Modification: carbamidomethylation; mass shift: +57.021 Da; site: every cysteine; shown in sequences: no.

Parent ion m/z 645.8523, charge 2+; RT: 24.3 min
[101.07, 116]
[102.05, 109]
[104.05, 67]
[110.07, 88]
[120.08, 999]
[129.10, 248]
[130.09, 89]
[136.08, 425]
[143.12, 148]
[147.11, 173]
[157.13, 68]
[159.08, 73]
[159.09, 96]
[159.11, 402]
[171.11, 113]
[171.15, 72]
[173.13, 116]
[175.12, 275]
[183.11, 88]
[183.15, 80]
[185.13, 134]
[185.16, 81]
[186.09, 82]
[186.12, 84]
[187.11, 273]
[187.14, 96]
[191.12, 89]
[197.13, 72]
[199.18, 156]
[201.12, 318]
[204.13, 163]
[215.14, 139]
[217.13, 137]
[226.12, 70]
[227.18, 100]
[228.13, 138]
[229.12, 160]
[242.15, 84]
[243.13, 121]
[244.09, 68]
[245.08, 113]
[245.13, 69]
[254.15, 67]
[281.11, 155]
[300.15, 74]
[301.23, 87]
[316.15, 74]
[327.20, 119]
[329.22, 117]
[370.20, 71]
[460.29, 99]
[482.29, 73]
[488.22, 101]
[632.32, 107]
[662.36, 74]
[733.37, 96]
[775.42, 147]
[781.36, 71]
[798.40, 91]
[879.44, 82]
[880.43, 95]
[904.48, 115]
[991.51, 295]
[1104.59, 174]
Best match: SVLSELDMLVGK (confidence 99%)
Mods: none | Monoisotopic mass: 1289.6901 Da | Error: -0.0 ppm | Intensity explained: 27% | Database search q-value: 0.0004 | From protein: Chromosome partition protein MukE (mukE, Q9KRC7) | Taxon: Vibrio cholerae
Identified fragments: immonium E (102.05), immonium M (104.05), y1-18 (129.10), y1-17 (130.09), y1 (147.11), a2 (159.11), y2-18 (186.12), b2 (187.11), y2 (204.13), y6 (662.36), y7 (775.42), y8 (904.48), y9 (991.51), y10 (1104.59)

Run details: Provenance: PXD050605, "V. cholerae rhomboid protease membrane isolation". The biological material was derived from Vibrio cholerae O1 biovar El Tor str. N16961. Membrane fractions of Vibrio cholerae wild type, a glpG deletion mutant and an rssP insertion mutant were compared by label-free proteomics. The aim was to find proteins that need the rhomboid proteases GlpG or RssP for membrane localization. Conditions of this sample: strain: N16961; material: membrane fraction; fraction: gel band 10. Protein digestion was performed with trypsin. The experiment used Orbitrap Fusion Lumos as its mass spectrometer.